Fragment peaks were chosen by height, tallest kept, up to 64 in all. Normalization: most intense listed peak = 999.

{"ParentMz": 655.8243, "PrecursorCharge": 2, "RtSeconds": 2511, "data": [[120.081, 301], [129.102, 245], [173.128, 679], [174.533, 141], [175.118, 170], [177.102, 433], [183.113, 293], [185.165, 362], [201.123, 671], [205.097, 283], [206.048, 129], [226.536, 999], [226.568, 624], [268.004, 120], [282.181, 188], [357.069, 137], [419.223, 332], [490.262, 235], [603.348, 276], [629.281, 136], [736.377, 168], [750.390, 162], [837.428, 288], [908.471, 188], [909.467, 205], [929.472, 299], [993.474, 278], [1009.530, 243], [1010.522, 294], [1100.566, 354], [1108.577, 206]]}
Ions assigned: 177.102 = a2; 419.223 = y4; 120.081 = F immonium; 929.472 = y9-CH4SO; 205.097 = b2; 993.474 = y9; 603.348 = y6; 129.102 = y1-H2O; 490.262 = y5; 750.390 = y7
Best candidate: GFINEM(+15.99)LAGSQK
Confidence: high, 99%
Modified residues: oxidation on M6
Elemental formula: C56H91N15O19S
Monoisotopic mass: 1309.6336 Da
Error: +0.3 ppm
Explained intensity: 30%
Cleavages seen: 6 of 11
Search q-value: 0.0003
Protein match: Heme peroxidase (FOMPIDRAFT_1052690, S8DVE2)
Location: 873-884
Observed mass: 1309.634 Da
Order not shown by the fragments: G1-F2, N4-E5, G9-K12

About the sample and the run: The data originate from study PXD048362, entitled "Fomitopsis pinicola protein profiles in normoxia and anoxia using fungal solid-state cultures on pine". Sample species: Fomitopsis pinicola. Enzyme used for proteolysis: trypsin. Note that the instrument was Orbitrap Exploris 480.